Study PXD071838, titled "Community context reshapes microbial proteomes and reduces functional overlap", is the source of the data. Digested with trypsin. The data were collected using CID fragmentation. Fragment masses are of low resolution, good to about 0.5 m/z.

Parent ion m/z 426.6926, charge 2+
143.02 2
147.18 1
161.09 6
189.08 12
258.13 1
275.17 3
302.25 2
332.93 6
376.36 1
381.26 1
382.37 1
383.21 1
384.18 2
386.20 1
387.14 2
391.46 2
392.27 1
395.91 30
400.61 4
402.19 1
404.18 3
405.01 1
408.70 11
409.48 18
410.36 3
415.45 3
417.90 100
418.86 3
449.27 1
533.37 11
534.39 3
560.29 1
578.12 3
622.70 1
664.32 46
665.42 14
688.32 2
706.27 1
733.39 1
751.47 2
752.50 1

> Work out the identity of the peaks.
275.17 is y2 +QK, 404.18 is y3 +E, 533.37 is y4 +E, 664.32 is y5 +M, 332.93 is y5^2, 189.08 is b2 +TS, 578.12 is b5 +MEE, 302.25 is b3-H2O, 161.09 is a2, 417.90 is prec-H2O^2, 534.39 is y4 13C, 665.42 is y5 13C

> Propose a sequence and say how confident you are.
TSMEEQK 0.99

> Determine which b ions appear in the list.
b2 and b5.